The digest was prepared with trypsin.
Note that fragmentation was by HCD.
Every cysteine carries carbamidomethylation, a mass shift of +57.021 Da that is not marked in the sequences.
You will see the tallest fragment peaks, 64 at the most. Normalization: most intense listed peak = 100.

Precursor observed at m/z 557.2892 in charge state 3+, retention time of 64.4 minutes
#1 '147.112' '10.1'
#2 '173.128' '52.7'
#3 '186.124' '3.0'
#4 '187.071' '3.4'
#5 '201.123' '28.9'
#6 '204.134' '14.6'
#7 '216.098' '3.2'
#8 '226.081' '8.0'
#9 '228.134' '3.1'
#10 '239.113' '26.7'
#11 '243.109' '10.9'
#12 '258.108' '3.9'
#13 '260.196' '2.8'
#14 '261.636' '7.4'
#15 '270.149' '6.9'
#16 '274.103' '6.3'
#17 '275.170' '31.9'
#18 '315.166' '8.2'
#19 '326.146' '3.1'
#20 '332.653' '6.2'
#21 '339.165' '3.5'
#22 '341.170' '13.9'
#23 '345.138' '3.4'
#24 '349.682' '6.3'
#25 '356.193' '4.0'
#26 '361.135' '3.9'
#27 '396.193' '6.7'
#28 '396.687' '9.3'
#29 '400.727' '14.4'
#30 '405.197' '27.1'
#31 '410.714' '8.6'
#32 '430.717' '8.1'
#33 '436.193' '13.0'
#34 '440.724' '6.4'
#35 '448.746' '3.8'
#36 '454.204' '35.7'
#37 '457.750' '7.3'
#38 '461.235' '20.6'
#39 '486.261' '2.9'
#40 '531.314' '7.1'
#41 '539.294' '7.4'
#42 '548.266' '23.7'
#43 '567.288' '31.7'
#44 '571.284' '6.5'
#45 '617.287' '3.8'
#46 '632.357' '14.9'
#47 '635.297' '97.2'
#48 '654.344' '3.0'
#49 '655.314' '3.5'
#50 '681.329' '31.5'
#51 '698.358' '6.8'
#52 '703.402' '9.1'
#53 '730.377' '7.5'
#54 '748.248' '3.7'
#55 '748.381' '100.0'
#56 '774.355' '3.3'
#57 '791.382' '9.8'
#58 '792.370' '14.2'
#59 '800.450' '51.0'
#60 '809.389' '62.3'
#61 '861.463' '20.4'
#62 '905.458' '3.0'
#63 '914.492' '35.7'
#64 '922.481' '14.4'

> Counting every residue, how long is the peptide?
It has 16 residues.

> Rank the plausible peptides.
THSQINQILSSGEAGK
ID confidence: firm, 99%

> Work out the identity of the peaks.
147.112,y(1)
173.128,internal LS-28
186.124,y(2)-18
187.071,internal GE
201.123,internal LS
204.134,y(2)
216.098,internal SQ
228.134,internal IN
239.113,b(2)
243.109,internal NQ
258.108,internal GEA
274.103,internal SGE
275.170,y(3)
326.146,b(3)
332.653,b(6)-17^2
341.170,b(6)^2
345.138,internal SGEA
356.193,internal QIN
361.135,internal SSGE
396.193,b(7)-18^2
396.687,b(7)-17^2
405.197,b(7)^2
436.193,b(4)-18
454.204,b(4)
461.235,y(5)
486.261,y(10)-18^2
539.294,a(5)
548.266,y(6)
567.288,b(5)
617.287,y(7)-18
635.297,y(7)
681.329,b(6)
730.377,y(8)-18
748.381,y(8)
791.382,b(7)-18
809.389,b(7)
861.463,y(9)
922.481,b(8)

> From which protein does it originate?
Uncharacterized protein (Bd2436, Q6MKF8, Bdellovibrio bacteriovorus), residues 125 to 140.